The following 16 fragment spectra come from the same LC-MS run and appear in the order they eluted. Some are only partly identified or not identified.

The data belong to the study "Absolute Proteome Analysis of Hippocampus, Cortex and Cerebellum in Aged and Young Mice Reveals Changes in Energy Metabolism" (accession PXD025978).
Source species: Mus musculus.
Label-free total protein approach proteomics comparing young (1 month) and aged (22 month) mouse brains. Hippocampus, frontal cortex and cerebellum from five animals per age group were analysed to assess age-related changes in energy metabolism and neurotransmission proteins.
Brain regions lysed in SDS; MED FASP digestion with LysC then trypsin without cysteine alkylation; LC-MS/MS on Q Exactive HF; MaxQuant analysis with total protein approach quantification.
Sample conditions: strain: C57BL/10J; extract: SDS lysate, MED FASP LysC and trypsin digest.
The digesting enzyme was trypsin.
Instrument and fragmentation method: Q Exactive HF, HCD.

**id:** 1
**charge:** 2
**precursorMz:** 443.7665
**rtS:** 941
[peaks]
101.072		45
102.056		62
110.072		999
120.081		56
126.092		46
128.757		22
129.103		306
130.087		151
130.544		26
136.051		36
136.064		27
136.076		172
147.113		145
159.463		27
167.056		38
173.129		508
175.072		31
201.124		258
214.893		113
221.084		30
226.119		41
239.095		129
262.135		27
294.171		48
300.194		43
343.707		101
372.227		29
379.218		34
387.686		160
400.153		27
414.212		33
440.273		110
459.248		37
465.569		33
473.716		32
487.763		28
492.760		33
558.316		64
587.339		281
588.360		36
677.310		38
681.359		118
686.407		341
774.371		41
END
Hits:
1. SIVFHRK (45%)
Observed mass: 885.518 Da
Labelled peaks:
* 147.113 = y_1
* 440.273 = y_3
* 587.339 = y_4
* 294.171 = y_4 2+
* 686.407 = y_5
* 343.707 = y_5 2+
* 201.124 = b_2
* 300.194 = b_3
* 129.103 = y_1-H2O
* 130.087 = y_1-NH3
* 173.129 = a_2
* 110.072 = imm H
* 120.081 = imm F

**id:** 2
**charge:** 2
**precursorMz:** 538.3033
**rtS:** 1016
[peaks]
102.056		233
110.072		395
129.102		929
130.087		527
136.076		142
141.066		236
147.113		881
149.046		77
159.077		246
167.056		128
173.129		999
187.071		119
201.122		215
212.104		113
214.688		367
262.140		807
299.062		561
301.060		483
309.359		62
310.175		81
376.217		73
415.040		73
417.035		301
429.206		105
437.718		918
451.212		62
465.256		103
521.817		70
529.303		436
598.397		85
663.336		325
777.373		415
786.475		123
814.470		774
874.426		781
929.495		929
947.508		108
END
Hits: unidentified
Observed mass: 1074.592 Da

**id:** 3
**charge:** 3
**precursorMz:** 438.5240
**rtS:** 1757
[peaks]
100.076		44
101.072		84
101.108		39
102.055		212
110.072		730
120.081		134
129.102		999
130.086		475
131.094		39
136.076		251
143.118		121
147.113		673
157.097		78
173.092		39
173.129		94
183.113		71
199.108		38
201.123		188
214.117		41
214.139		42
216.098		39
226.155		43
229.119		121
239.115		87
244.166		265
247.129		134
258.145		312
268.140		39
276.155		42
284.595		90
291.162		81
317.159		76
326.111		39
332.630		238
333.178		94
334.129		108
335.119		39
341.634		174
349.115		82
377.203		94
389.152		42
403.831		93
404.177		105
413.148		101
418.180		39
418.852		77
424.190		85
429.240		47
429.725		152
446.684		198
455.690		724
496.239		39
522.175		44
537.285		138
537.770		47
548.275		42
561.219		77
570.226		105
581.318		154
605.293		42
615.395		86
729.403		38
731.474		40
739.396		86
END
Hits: none found
Observed mass: 1312.550 Da

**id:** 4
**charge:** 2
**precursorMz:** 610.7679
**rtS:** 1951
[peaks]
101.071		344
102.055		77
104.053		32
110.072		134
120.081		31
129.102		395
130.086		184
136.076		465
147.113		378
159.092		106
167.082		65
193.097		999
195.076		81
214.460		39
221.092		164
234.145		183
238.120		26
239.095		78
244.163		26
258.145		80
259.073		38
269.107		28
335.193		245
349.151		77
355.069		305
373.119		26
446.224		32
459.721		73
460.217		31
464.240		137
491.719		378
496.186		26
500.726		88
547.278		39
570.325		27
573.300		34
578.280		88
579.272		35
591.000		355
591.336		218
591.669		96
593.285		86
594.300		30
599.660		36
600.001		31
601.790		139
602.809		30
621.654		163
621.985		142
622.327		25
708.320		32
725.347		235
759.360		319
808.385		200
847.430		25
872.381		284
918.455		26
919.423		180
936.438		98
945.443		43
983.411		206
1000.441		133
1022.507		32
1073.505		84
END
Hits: no confident match
Observed mass: 1219.521 Da

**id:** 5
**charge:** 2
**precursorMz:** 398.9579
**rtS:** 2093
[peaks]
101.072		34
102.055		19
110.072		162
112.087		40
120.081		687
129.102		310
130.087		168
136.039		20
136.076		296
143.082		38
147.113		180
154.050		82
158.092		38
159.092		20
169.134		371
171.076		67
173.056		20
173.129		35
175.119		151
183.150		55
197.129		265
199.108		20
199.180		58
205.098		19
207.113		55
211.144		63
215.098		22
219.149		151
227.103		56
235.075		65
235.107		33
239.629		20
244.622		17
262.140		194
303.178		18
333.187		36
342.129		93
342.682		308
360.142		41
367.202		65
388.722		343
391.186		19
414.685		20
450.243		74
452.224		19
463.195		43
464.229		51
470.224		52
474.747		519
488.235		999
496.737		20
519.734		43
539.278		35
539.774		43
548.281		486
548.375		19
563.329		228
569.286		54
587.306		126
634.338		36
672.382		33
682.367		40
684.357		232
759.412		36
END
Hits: not identified
Observed mass: 795.901 Da

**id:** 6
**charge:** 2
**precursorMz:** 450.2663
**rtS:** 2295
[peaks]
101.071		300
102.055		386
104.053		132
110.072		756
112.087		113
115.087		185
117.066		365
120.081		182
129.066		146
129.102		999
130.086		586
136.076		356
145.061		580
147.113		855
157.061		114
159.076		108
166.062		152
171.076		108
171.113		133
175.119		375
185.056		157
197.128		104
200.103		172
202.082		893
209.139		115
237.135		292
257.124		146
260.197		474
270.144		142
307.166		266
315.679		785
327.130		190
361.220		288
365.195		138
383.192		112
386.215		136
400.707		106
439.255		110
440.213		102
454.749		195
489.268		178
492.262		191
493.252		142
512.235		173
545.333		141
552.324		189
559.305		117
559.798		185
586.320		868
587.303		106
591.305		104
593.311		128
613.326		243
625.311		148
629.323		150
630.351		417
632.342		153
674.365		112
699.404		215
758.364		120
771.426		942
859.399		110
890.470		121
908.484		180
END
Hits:
1. VLTPNDLK (30%)
2. GVIRCPVR (15%)
Another sequence also explains some of the peaks.
Observed mass: 898.518 Da
Labelled peaks (top candidate):
* 147.113 = y_1
* 260.197 = y_2
* 489.268 = y_4
* 586.320 = y_5
* 129.102 = y_1-H2O
* 130.086 = y_1-NH3

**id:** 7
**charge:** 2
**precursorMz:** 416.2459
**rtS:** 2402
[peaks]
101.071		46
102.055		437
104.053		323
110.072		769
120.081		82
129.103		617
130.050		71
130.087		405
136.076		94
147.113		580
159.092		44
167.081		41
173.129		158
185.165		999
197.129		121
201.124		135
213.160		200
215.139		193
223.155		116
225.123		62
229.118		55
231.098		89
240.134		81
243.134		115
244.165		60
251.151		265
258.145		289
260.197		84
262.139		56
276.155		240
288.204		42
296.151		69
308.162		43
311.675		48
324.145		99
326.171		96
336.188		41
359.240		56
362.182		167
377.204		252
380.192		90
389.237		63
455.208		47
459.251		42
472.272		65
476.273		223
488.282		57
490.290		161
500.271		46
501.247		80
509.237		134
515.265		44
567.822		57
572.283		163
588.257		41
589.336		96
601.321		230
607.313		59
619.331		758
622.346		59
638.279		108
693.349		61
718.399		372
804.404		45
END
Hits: unidentified
Observed mass: 830.477 Da
Several fragments fit a peptide of similar m/z: HLEEEMSLEK [z=3] - y_1 147.113, b_2 251.151, y_2 276.155, b_3 380.192, y_3 389.237, y_4 476.273, b_4 509.237, y_5 607.313, b_5 638.279

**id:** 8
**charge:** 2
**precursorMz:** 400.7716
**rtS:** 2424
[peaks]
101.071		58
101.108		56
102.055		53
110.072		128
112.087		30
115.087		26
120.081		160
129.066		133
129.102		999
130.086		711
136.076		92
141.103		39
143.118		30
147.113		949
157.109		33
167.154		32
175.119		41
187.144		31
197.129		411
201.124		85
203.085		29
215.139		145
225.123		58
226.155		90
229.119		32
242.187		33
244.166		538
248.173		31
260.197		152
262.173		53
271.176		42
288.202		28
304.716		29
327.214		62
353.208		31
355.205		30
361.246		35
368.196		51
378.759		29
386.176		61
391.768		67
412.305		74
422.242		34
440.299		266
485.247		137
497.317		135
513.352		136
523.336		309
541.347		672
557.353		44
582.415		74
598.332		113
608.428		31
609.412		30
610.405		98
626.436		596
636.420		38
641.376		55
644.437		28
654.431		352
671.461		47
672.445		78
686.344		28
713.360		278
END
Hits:
1. RGILTLK (75%)
Observed mass: 799.529 Da
Labelled peaks:
* 147.113 = y_1
* 260.197 = y_2
* 361.246 = y_3
* 644.437 = y_6
* 327.214 = b_3
* 440.299 = b_4
* 541.347 = b_5
* 271.176 = b_5 2+
* 654.431 = b_6
* 129.102 = y_1-H2O
* 130.086 = y_1-NH3
* 242.187 = y_2-H2O
* 523.336 = b_5-H2O
* 262.173 = b_5-H2O 2+
* 636.420 = b_6-H2O
* 412.305 = a_4
* 513.352 = a_5
* 626.436 = a_6
* 391.768 = p-H2O 2+
* 101.108 = imm K
* 112.087 = imm R-NH3

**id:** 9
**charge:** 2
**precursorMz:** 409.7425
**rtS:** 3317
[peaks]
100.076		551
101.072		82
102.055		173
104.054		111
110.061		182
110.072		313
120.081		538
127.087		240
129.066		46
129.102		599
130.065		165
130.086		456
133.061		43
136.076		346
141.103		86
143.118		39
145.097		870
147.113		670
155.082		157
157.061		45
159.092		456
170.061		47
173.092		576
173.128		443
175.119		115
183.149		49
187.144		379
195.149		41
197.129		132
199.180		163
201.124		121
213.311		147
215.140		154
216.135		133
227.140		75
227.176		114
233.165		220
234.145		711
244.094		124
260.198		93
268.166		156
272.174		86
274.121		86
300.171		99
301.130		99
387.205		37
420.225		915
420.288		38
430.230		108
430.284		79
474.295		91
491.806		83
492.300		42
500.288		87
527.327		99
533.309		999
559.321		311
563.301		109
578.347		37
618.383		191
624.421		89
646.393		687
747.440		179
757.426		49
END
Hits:
1. ATILWSK (98%)
Observed mass: 817.470 Da
Order not shown by the fragments: none
Labelled peaks:
* 147.113 = y_1
* 234.145 = y_2
* 420.225 = y_3
* 533.309 = y_4
* 646.393 = y_5
* 747.440 = y_6
* 173.092 = b_2
* 129.102 = y_1-H2O
* 130.086 = y_1-NH3
* 216.135 = y_2-H2O
* 155.082 = b_2-H2O
* 268.166 = b_3-H2O
* 145.097 = a_2
* 187.144 = int TI-CO
* 197.129 = int TI-H2O
* 199.180 = int IL-CO
* 215.140 = int TI
* 227.176 = int IL
* 272.174 = int LW-CO
* 274.121 = int WS
* 300.171 = int LW
* 387.205 = int LWS
* 500.288 = int ILWS
* 159.092 = imm W

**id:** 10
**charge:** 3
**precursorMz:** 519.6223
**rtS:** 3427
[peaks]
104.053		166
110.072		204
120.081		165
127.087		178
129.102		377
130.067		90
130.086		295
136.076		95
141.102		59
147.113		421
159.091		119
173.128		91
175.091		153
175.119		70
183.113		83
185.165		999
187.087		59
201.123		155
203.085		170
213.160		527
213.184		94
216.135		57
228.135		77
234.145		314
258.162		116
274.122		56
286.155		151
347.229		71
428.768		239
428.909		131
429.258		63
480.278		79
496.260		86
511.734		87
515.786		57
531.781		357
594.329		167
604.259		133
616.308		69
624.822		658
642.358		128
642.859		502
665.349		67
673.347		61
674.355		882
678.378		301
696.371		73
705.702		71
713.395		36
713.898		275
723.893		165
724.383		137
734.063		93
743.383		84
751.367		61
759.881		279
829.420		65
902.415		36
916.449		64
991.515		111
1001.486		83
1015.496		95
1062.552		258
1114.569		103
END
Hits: no peptide assigned
Observed mass: 1555.845 Da

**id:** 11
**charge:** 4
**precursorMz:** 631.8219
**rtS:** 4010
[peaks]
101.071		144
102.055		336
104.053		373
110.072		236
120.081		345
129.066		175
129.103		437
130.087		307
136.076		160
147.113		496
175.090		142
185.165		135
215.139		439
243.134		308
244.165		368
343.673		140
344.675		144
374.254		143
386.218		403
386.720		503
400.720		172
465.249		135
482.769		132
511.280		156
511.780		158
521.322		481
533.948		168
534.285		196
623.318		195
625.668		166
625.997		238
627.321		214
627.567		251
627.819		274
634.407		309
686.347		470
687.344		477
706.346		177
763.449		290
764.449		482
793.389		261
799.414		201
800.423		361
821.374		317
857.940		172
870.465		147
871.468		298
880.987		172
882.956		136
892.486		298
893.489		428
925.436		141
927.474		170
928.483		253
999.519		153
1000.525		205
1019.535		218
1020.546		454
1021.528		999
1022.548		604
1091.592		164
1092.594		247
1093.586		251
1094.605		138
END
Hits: not identified
Observed mass: 2523.258 Da

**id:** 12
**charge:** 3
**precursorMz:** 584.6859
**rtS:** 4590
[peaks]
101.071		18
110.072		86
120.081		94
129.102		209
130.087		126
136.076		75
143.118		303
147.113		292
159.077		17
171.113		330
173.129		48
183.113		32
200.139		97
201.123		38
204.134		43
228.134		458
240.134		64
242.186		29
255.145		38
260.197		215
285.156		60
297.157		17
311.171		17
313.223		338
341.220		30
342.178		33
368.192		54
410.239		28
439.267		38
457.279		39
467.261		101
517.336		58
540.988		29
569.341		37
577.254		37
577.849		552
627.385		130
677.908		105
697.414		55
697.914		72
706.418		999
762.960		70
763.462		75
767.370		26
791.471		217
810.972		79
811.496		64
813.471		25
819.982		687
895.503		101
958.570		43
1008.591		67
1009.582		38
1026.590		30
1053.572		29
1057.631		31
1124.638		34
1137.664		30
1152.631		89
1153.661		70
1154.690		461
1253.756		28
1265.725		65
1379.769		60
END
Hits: unknown
Observed mass: 1751.036 Da

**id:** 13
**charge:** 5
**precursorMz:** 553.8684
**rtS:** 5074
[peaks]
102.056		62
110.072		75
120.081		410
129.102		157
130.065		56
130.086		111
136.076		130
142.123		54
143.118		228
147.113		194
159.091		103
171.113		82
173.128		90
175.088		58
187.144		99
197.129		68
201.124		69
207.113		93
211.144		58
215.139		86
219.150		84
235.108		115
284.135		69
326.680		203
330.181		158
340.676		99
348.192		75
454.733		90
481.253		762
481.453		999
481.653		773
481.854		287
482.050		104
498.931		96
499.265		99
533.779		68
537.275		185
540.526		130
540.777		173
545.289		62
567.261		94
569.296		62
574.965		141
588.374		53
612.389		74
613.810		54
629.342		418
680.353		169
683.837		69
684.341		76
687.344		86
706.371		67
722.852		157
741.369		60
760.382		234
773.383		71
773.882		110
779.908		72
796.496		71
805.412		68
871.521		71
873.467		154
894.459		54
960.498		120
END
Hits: unidentified
Observed mass: 2764.306 Da

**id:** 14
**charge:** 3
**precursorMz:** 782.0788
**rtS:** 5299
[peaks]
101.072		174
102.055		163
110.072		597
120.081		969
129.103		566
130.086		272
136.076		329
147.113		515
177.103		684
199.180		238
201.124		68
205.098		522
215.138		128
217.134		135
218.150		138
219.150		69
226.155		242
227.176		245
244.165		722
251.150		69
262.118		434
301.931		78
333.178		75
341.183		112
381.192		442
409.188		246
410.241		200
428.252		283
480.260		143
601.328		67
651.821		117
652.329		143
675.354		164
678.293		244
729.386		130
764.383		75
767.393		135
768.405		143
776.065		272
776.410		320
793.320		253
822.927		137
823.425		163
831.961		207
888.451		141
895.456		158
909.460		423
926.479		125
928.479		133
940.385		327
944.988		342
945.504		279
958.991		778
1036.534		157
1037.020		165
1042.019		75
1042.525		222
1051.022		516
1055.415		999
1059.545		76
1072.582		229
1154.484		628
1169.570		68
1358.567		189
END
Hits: not identified
Observed mass: 2343.215 Da

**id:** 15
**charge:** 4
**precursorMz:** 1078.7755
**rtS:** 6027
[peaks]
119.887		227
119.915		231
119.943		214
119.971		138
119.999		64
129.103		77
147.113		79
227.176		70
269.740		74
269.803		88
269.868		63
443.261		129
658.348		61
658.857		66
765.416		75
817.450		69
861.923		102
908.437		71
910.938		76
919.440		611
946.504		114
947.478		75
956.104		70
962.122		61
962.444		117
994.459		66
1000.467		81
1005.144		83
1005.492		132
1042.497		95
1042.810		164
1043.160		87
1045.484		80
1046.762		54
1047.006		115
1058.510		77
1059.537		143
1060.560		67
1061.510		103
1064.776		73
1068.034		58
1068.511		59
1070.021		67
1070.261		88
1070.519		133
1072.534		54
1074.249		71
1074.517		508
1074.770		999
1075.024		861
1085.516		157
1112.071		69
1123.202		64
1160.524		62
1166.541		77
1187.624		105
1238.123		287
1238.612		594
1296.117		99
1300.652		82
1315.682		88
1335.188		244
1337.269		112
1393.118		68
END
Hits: no confident match
Observed mass: 4311.073 Da

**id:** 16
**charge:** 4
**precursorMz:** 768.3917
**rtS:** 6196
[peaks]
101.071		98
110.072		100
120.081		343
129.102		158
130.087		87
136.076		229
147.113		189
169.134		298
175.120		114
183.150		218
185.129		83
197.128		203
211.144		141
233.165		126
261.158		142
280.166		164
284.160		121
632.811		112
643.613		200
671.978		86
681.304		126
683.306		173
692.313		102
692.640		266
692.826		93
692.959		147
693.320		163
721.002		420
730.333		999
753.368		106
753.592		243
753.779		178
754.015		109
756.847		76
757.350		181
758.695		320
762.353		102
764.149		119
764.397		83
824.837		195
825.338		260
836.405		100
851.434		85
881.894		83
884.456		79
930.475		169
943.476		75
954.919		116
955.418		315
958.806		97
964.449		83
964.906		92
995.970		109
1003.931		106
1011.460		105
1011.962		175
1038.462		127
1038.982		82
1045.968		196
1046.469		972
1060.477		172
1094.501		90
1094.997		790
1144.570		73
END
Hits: no peptide assigned
Observed mass: 3069.538 Da